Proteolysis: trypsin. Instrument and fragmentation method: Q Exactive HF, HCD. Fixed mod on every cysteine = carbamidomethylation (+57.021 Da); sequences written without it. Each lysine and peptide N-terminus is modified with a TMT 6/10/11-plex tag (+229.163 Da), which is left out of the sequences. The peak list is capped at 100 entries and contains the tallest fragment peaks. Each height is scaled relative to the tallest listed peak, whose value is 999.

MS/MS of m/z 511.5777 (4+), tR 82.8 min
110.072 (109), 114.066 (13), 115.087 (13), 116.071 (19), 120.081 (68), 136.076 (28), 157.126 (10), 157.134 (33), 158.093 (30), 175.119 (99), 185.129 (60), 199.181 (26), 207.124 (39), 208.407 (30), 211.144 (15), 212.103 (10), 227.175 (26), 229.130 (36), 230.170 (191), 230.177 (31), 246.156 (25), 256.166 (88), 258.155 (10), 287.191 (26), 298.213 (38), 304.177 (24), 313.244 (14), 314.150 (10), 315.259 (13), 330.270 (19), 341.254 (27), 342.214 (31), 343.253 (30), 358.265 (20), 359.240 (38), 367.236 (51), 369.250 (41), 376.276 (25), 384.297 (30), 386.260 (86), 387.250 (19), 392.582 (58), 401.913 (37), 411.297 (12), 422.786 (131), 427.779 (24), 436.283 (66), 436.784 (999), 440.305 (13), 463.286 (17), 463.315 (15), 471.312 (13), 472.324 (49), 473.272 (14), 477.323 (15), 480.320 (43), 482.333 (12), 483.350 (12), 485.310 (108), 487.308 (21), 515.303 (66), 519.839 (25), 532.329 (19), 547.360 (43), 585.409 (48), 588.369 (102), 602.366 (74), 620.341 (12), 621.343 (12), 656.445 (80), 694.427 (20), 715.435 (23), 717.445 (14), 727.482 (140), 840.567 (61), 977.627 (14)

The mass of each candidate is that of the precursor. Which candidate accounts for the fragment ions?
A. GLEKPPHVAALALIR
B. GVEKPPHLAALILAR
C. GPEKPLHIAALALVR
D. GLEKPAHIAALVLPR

B: GVEKPPHLAALILAR. Match counts for b and y ions: 8 for A, 18 for B, 2 for C and 2 for D.

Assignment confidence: secure, 99%
Fragment ions: 175.119: y1+ +R, 246.156: y2+ +A, 359.240: y3+ +L, 472.324: y4+ +I, 585.409: y5+ +L, 656.445: y6+ +A, 727.482: y7+ +A, 840.567: y8+ +L, 977.627: y9+ +H, 287.191: b1+ +G, 386.260: b2+ +V, 515.303: b3+ +E, 436.784: b4++ +K, 485.310: b5++ +P, 602.366: b7++ +PH, 401.913: b7+++, 694.427: b9++ +LA, 463.286: b9+++, 158.093: y1-NH3+, 229.130: y2-NH3+, 342.214: y3-NH3+, 427.779: b4-H2O++, 358.265: a2+, 487.308: a3+, 157.134: LA-CO internal, 185.129: LA internal, 199.181: LI-CO internal, 227.175: LI internal, 256.166: LAA internal, 298.213: ALI internal, 369.250: LAAL internal, 411.297: ALIL internal, 110.072: immonium H, 230.170: intact tag